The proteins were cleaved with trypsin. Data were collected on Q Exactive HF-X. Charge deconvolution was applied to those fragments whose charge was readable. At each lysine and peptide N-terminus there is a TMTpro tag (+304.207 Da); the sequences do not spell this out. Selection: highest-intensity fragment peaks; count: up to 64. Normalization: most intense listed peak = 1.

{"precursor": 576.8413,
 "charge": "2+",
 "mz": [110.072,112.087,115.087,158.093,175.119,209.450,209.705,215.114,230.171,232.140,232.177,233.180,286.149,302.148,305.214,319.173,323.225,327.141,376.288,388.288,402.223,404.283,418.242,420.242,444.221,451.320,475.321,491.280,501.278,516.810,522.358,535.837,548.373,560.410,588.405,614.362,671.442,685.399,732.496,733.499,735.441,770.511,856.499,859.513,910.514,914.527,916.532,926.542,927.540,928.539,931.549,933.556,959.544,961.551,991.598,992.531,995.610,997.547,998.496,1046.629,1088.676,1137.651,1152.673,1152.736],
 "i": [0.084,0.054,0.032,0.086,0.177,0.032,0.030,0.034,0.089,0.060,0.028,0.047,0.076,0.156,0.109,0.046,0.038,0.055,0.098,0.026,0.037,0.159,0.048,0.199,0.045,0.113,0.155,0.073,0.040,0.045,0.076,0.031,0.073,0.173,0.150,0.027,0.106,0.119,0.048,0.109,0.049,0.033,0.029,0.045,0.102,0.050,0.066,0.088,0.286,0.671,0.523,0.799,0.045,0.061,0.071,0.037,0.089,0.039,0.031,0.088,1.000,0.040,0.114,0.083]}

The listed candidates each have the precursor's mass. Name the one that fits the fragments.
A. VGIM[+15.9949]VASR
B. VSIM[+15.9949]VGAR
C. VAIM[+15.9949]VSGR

Pick C, VAIM[+15.9949]VSGR. Tally of matched b and y ions: 2 for A, 2 for B and 8 for C.

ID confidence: 0.99
Identified fragments: {"imm(R-NH3)": 112.087, "y1-NH3": 158.093, "y1": 175.119, "y2-NH3": 215.114, "y2": 232.140, "y3-NH3": 302.148, "whole tag": 305.214, "y3": 319.173, "a1": 376.288, "b1": 404.283, "y4": 418.242, "b2": 475.321, "y5-CH4SO": 501.278, "a3": 560.410, "b3": 588.405, "y6-CH4SO": 614.362, "b4-CH4SO": 671.442, "y7-CH4SO": 685.399, "b4": 735.441, "b5-CH4SO": 770.511, "p": 1152.673}